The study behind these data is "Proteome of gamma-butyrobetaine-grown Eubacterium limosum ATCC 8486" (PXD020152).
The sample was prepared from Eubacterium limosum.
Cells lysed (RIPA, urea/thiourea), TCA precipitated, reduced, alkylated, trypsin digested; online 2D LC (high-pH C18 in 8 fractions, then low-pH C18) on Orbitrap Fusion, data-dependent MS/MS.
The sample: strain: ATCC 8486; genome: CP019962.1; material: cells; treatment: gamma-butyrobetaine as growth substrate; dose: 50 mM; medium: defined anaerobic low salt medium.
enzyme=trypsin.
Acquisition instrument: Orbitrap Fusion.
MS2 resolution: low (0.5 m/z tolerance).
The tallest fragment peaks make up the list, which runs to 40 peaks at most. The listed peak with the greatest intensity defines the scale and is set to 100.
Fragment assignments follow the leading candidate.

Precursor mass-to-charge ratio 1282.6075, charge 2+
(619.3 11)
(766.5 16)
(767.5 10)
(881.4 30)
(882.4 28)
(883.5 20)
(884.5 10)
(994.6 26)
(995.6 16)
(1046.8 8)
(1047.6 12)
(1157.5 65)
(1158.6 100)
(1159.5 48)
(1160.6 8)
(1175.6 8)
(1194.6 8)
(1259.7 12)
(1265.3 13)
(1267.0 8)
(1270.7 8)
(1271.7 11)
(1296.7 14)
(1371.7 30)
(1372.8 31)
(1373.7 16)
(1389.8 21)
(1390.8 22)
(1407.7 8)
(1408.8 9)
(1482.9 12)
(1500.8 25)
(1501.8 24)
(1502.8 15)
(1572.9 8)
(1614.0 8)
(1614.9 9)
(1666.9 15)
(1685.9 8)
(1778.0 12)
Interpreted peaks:
619.3 → y5
766.5 → y6 +F
881.4 → y7 +D
994.6 → y8 +L
1157.5 → y9 +Y
1270.7 → y10 +I
1371.7 → y11 +T
1500.8 → y12 +E
1614.0 → y13 +I
1407.7 → b12
1389.8 → b12-H2O
1175.6 → b10-H2O or y19++
767.5 → y6 isotope
995.6 → y8 isotope
1372.8 → y11 isotope
1501.8 → y12 isotope
1614.9 → y13 isotope
Assignment: LTESIEDYIETIYLDFSQDNR
Confidence in the match: almost certain
Elemental formula: C113H170N26O42
Theoretical neutral mass: 2563.1966 Da
Precursor error: +1.5 ppm
Explained intensity: 45%
Cleavages seen: 9 of 20